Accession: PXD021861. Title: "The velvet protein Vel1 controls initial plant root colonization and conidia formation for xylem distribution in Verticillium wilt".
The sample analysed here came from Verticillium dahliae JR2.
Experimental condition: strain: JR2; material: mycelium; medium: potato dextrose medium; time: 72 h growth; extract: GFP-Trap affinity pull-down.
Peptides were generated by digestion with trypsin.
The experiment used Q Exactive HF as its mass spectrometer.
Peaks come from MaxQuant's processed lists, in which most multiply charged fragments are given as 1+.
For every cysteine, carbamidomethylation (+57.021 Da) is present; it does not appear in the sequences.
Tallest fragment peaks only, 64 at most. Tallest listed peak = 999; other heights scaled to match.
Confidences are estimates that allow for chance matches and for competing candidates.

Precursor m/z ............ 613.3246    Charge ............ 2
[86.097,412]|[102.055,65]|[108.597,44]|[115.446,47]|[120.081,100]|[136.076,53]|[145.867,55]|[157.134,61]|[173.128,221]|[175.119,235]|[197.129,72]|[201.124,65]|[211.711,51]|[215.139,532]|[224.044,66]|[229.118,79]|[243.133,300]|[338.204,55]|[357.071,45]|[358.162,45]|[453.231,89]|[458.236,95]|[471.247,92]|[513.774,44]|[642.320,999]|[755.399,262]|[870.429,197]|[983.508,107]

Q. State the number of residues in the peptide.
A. Peptide length = 11 residues.

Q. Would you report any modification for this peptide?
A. No, there is none to report.

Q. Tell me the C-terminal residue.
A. That is arginine (R).

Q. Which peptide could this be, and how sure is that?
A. EILDLPSPADR
Assignment confidence: 99%

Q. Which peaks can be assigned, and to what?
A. 86.097 [Imm-L/I]; 102.055 [a1]; 175.119 [y1]; 201.124 [int LD-CO]; 215.139 [a2]; 229.118 [int LD]; 243.133 [b2]; 338.204 [b3-H2O]; 453.231 [b4-H2O]; 458.236 [y4]; 471.247 [b4]; 642.320 [y6]; 755.399 [y7]; 870.429 [y8]; 983.508 [y9]

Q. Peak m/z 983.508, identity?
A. The peak at m/z 983.508 belongs to y9, i.e. the last 9 residues (LDLPSPADR), charge 1+.

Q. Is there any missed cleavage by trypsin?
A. Zero.

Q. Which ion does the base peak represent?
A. m/z: 642.320 | Ion: y6 | Description: the last 6 residues (PSPADR), charge 1+

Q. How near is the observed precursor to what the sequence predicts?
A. Compared with the calculated m/z (613.3248), the error amounts to -0.3 ppm.